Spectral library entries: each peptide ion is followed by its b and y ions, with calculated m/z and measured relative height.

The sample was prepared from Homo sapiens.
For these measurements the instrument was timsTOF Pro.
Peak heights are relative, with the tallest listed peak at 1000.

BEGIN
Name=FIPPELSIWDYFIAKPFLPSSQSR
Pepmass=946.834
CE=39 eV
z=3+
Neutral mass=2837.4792
# m/z (Th);height;ion
509.769;588;y9++
564.274;825;y5
584.308;377;b5
661.326;1000;y6
774.410;579;y7
820.943;605;y14++
1018.532;219;y9
1071.555;377;y18++
1198.614;518;b10
1241.144;386;y21++
1289.671;728;y22++
1330.748;377;y12
END

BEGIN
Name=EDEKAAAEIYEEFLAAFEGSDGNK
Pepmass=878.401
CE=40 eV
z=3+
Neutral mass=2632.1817
# m/z (Th);height;ion
433.204;694;y4
479.230;909;b9++
502.214;529;b4
520.236;413;y5
573.251;397;b5
577.258;314;y6
625.283;760;b11++
628.301;463;y12++
644.289;777;b6
689.804;926;b12++
706.300;785;y7
763.338;595;b13++
844.368;1000;b8
853.369;777;y8
855.399;289;b15++
924.406;752;y9
957.452;604;b9
995.443;322;y10
995.457;463;y18++
1108.527;512;y11
1249.558;554;b11
1255.595;686;y12
1378.601;496;b12
1525.669;207;b13
END

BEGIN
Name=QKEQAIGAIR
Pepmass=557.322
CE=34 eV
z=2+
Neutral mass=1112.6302
# m/z (Th);height;ion
416.262;875;y4
529.346;425;y5
585.299;230;b5
600.383;470;y6
728.441;495;y7
755.405;275;b7
826.442;345;b8
857.484;1000;y8
985.579;290;y9
END

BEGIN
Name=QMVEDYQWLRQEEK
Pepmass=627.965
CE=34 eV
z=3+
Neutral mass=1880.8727
# m/z (Th);height;ion
558.793;718;y8++
640.325;655;y9++
689.358;683;y5
697.839;662;y10++
762.360;1000;y11++
802.442;620;y6
811.894;380;y12++
988.521;704;y7
1394.670;275;y10
END

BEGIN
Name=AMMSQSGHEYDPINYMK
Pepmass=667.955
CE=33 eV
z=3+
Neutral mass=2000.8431
# m/z (Th);height;ion
278.153;727;y2
383.202;584;y6++
441.217;520;y3
561.721;58;b10++
668.344;753;y5
683.808;701;y11++
727.324;669;y12++
765.396;455;y6
791.354;1000;y13++
834.870;643;y14++
862.856;396;b15++
880.423;610;y7
900.390;825;y15++
928.376;532;b16++
965.910;597;y16++
1043.487;357;y8
1172.529;480;y9
END

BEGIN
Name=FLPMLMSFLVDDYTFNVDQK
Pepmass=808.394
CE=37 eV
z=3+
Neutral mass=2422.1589
# m/z (Th);height;ion
261.160;1000;b2
603.310;583;y5
750.378;868;y6
820.410;110;b7
851.426;703;y7
1014.489;517;y8
1129.516;330;y9
1244.543;99;y10
1343.611;494;y11
END

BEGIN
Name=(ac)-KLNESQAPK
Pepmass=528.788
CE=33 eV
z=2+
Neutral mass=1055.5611
# m/z (Th);height;ion
244.166;861;y2
284.197;676;b2
315.203;1000;y3
398.240;907;b3
527.282;380;b4
530.293;852;y5
614.314;704;b5
659.336;528;y6
742.373;556;b6
773.379;852;y7
886.463;204;y8
910.463;935;b8
END

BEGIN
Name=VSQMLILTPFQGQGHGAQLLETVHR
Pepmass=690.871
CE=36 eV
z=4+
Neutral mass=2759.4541
# m/z (Th);height;ion
315.166;551;b3
377.714;355;y6++
411.246;90;y3
446.207;583;b4
512.294;861;y4
559.291;473;b5
630.844;94;y11++
641.337;151;y5
659.355;408;y12++
672.375;302;b6
723.384;588;y13++
751.895;1000;y14++
754.421;290;y6
785.459;286;b7
815.924;784;y15++
867.505;339;y7
889.458;380;y16++
937.985;833;y17++
988.508;220;y18++
995.563;188;y8
1045.051;302;y19++
1066.600;261;y9
1101.593;314;y20++
1123.622;306;y10
1260.681;94;y11
1317.702;237;y12
END

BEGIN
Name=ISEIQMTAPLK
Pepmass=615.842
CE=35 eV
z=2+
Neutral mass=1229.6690
# m/z (Th);height;ion
357.250;573;y3
428.287;567;y4
529.334;554;y5
660.375;465;y6
788.433;439;y7
901.518;210;y8
1030.560;1000;y9
1117.592;618;y10
END

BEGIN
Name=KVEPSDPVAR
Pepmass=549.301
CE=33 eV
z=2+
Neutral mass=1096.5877
# m/z (Th);height;ion
246.156;409;y2
442.277;559;y4
541.298;468;b5
644.336;425;y6
656.325;339;b6
741.389;1000;y7
852.446;382;b8
870.432;210;y8
969.500;360;y9
END

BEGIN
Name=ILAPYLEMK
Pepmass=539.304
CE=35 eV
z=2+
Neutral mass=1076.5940
# m/z (Th);height;ion
298.213;362;b3
407.196;276;y3
520.280;1000;y4
558.329;460;b5
671.413;493;b6
683.343;474;y5
780.396;421;y6
851.433;375;y7
964.517;145;y8
END